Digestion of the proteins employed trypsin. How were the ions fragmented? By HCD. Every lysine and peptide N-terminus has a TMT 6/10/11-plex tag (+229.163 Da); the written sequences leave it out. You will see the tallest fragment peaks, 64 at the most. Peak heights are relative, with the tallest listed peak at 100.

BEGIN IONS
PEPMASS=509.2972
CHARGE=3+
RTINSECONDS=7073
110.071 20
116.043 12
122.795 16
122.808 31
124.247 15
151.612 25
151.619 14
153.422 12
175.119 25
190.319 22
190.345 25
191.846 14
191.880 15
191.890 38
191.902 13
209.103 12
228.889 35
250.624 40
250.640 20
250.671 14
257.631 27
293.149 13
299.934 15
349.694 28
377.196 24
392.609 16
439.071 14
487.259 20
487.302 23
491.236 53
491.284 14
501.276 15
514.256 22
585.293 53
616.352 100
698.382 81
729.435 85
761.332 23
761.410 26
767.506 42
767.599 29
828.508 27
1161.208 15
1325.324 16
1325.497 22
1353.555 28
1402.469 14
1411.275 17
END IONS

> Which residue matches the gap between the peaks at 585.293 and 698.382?
A residue mass of 113.084, that of leucine or isoleucine (L/I), matches the observed gap of 113.089.

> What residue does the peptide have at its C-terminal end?
It is arginine (R).

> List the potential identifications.
1. SVAELVLAHAMR | 99%

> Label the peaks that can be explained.
b4 (616.352); b5 (729.435); y6 (698.382); y5 (585.293); y6(2+) (349.694); y4(2+) (257.631); b6 (828.508); y1 (175.119); y3 (377.196); b3 (487.302); y4 (514.256); H immonium (110.071); y5(2+) (293.149); internal AH (209.103)